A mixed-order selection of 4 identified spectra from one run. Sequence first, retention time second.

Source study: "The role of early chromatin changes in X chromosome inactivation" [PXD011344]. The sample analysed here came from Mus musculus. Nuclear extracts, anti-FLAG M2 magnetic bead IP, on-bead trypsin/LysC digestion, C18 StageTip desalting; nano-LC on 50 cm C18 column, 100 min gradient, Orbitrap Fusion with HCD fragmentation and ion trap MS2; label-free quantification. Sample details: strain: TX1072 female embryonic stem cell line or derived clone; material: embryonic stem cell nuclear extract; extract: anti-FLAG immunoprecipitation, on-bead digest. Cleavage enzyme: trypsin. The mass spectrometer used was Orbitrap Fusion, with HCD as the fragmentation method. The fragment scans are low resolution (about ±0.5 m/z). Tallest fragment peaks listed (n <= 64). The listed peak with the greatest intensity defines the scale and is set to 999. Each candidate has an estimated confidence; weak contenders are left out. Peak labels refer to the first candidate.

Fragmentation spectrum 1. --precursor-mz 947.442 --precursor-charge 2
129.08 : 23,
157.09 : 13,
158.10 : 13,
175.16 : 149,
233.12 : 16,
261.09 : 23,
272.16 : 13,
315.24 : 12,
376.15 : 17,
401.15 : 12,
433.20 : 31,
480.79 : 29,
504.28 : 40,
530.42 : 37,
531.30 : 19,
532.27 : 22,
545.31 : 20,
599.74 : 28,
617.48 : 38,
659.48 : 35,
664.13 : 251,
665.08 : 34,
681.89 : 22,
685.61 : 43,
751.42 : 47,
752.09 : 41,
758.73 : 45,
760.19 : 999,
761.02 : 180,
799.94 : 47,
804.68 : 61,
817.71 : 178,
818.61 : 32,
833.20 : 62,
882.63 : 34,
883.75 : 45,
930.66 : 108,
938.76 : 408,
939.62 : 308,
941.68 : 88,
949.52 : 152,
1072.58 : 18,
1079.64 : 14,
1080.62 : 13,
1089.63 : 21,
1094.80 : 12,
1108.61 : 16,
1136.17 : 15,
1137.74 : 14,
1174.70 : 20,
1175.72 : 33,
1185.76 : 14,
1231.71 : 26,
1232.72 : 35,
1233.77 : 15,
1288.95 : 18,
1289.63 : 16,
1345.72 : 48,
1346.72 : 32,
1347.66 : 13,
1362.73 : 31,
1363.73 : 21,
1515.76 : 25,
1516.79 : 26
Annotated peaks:
- y14 2+, 760.19
- precursor-H2O 2+, 938.76
- a7, 664.13
- y15 2+, 817.71
- y1, 175.16
- y12-NH3, 1345.72
- a5, 504.28
- y4, 530.42
- y5, 659.48
- b4, 433.20
- y12, 1362.73
- y8 2+, 480.79
- b2, 261.09
- y12 2+, 681.89
- b5, 532.27
- y12 isotope, 1363.73
- y9, 1089.63
- y9 2+, 545.31
Putative peptide: MEDGVGCLETAEEAKRR
Conf.: 99%
Lower-ranked matches: none
RT: 23.0 min

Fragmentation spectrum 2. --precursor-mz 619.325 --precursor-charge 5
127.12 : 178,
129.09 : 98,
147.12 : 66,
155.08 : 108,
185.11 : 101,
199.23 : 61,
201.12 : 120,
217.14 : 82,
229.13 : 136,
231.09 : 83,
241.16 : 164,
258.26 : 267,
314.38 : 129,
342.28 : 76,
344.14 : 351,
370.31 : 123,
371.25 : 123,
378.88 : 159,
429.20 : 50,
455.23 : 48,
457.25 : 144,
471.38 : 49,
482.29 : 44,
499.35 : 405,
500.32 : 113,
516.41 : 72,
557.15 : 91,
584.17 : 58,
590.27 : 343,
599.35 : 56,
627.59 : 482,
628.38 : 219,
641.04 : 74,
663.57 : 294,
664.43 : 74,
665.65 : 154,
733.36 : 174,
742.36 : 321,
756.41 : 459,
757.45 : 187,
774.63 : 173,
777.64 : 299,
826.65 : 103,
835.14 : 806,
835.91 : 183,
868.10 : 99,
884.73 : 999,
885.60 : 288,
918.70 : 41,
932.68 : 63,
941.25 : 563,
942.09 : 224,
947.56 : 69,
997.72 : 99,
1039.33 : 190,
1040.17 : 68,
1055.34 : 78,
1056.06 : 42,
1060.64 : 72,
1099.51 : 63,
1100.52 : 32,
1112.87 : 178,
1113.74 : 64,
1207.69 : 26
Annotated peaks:
- y15 2+ or b15 2+, 884.73
- y14 2+, 835.14
- y16 2+, 941.25
- b5, 627.59
- b6, 756.41
- b4, 499.35
- y5, 590.27
- y19 3+, 742.36
- y13 2+, 777.64
- b11 2+ or y11 2+, 663.57
- b2, 258.26
- b6 isotope, 757.45
- y19 2+, 1112.87
- b6 2+, 378.88
- y17 3+, 665.65
- b5 2+, 314.38
- b4 isotope, 500.32
- y17 2+, 997.72
- y1-H2O, 129.09
- y14 3+, 557.15
- y18 2+, 1055.34
- y9, 1060.64
- y1, 147.12
- b9, 1099.51
- a5, 599.35
- a4, 471.38
- b4-NH3, 482.29
- b9 isotope, 1100.52
Putative peptide: TRLQQELDDLLVDLDHQRQSVSNLEK
Conf.: 99%
Lower-ranked matches: none
RT: 79.5 min

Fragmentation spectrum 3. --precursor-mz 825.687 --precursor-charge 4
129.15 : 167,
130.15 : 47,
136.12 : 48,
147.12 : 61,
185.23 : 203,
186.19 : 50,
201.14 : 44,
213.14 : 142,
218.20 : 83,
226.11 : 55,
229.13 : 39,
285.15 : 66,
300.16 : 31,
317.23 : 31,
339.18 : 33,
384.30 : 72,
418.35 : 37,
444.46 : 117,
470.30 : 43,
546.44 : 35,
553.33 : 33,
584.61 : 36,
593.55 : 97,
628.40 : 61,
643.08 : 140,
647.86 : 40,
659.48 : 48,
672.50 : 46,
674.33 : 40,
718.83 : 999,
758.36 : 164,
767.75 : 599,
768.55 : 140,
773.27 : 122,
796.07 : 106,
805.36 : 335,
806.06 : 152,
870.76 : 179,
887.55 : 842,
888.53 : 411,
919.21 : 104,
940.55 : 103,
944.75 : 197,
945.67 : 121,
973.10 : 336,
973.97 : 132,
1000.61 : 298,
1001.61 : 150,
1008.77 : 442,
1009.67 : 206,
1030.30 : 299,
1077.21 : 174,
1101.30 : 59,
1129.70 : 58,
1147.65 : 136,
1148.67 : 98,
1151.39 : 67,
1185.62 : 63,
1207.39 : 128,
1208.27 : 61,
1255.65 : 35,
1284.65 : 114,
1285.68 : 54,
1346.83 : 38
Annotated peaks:
- b19 3+, 718.83
- y8, 887.55
- b20 3+, 767.75
- y17 2+ or b18 2+, 1008.77
- y8 isotope, 888.53
- y25 3+, 973.10
- b21 3+, 805.36
- y27 3+, 1030.30
- y9, 1000.61
- a2, 185.23
- y16 2+, 944.75
- b16 2+, 870.76
- b19 2+, 1077.21
- y1-H2O, 129.15
- y9 isotope, 1001.61
- b2, 213.14
- b12 2+ or y11 2+, 643.08
- y10, 1147.65
- b21 2+, 1207.39
- y8 2+, 444.46
- y11 or b12, 1284.65
- b24 3+, 919.21
- b9, 940.55
- y10 isotope, 1148.67
- b11 2+, 593.55
- y2, 218.20
- b4, 384.30
- b11, 1185.62
- y1, 147.12
- y10-H2O, 1129.70
- y6, 659.48
- y2-NH3, 201.14
- y4, 418.35
- b22 2+, 1255.65
- y5, 546.44
- y3, 317.23
- y3-NH3, 300.16
Putative peptide: VLGNPKSDEMNVKVLDFEHFLPMLQTVAK
Conf.: 99%
Lower-ranked matches: none
RT: 90.6 min

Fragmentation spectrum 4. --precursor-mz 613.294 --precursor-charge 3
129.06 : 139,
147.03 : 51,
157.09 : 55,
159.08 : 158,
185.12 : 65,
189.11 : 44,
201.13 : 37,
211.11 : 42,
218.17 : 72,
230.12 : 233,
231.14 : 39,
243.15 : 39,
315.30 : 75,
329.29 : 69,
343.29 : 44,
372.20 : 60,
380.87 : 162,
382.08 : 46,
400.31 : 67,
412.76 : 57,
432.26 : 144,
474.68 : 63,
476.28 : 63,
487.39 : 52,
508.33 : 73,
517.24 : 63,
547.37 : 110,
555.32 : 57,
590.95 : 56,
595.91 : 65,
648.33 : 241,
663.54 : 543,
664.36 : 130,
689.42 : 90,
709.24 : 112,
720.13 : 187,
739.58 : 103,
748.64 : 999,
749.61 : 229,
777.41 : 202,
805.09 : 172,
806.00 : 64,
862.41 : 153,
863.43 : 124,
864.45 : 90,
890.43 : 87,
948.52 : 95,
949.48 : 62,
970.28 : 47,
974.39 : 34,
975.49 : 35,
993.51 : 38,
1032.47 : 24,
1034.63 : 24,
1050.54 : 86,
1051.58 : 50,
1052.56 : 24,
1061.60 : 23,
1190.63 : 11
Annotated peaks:
- y6, 648.33
- y7, 777.41
- b2 2+ or y1-H2O, 129.06
- y5, 547.37
- b9, 948.52
- b6, 689.42
- y8, 890.43
- y10, 1050.54
- y2, 218.17
- y3-H2O, 329.29
- b11 2+, 595.91
- b9 2+, 474.68
- y4, 476.28
- b9 isotope, 949.48
- y1, 147.03
- y10 isotope, 1051.58
- y9, 993.51
- y2-NH3, 201.13
- y9-H2O, 975.49
- b10, 1061.60
- b11, 1190.63
Putative peptide: KKMEDGVGCLETAEEAK
Conf.: 99%
Lower-ranked matches: none
RT: 15.4 min